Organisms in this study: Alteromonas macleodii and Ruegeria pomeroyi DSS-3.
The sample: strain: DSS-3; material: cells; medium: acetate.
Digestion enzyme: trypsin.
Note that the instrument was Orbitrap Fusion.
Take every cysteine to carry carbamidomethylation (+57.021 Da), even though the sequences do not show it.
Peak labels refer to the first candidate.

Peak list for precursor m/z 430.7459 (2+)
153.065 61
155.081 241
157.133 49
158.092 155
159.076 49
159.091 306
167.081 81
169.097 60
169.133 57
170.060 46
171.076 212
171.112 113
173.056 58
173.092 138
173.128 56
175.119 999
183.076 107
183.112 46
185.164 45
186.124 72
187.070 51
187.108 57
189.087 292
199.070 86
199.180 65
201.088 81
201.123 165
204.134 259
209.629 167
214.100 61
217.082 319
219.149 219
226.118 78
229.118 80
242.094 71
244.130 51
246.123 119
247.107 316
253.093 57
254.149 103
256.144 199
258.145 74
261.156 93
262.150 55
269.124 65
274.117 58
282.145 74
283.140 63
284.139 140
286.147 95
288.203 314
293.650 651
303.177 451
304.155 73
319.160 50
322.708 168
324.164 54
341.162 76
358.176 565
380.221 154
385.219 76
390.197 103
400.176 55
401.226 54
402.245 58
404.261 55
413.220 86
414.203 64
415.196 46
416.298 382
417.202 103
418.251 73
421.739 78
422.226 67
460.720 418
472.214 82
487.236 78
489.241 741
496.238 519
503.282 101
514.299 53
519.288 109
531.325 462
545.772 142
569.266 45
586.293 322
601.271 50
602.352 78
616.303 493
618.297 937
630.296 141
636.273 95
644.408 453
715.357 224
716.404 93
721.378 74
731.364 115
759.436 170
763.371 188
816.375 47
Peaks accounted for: 175.119 -> y1, 531.325 -> y4, 644.408 -> y5, 416.298 -> y3, 217.082 -> b2, 288.203 -> y2, 189.087 -> a2, 759.436 -> y6, 322.708 -> y5^2, 158.092 -> y1-NH3, 380.221 -> y6^2, 199.070 -> b2-H2O, 421.739 -> precursor-H2O^2, 514.299 -> y4-NH3
Best candidate: TDLDKLR [0.99]
Precursor error: +1.1 ppm
Intensity explained: 25%
Protein match: Phosphatase, Ppx/GppA family (SPO1117, Q5LUD7)
Position in protein: 266-272
Species: Ruegeria pomeroyi
Precursor neutral mass: 859.477 Da
Residues the ladder does not order: none